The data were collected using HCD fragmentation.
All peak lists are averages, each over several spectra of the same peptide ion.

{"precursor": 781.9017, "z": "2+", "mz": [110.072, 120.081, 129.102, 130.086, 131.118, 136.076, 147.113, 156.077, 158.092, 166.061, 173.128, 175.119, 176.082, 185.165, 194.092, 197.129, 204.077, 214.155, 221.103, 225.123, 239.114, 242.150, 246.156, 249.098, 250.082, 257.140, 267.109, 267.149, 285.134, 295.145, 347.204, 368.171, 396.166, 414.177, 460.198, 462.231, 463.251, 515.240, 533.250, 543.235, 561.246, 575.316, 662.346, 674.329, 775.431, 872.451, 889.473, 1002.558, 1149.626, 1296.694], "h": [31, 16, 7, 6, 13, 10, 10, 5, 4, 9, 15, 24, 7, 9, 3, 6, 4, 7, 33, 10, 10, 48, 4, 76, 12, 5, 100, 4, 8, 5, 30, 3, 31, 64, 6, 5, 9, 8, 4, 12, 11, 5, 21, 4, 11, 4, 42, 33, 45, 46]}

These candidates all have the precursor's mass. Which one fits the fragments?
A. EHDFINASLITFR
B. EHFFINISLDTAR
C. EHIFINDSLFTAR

Best fit: B

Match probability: 99%
Fragment matches:
immonium H	110.07
immonium F	120.08
y1-NH3	158.09
y1	175.12
a2	239.11
y2	246.16
b2-H2O	249.10
internal HF-CO	257.14
b2	267.11
internal FF-CO	267.15
internal HF	285.13
internal FF	295.15
y3	347.20
b3-H2O	396.17
b3	414.18
y4	462.23
a4	533.25
b4-H2O	543.24
b4	561.25
y5	575.32
y6	662.35
b5	674.33
y7	775.43
y8-NH3	872.45
y8	889.47
y9	1002.56
y10	1149.63
y11	1296.69